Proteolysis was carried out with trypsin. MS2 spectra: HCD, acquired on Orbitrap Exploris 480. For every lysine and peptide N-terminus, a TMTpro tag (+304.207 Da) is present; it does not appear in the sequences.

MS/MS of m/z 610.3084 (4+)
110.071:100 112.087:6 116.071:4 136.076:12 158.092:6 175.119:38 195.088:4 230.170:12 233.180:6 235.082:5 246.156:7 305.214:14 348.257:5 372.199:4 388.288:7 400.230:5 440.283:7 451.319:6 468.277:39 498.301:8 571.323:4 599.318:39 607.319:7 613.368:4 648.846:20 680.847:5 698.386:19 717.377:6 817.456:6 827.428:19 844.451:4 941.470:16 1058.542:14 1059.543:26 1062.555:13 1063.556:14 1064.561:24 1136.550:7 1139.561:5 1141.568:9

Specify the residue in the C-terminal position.
Arginine, R.

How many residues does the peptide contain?
Peptide length = 15 residues.

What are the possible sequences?
YMVENHGEDYKAM[+15.9949]AR
Estimated probability: 99%

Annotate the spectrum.
175.12 is y1 +R, 246.16 is y2 +A, 680.85 is y9²⁺, 468.28 is b1 +Y, 599.32 is b2 +M, 698.39 is b3 +V, 827.43 is b4 +E, 941.47 is b5 +N, 158.09 is y1-NH3, 400.23 is y4-CH4SO, 648.85 is y9-CH4SO²⁺, 440.28 is a1, 571.32 is a2, 195.09 is internal HG, 110.07 is immonium H, 112.09 is immonium R-NH3, 136.08 is immonium Y, 305.21 is tag ion

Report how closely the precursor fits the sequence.
That is an error of +1.2 ppm, since the calculated m/z is 610.3077.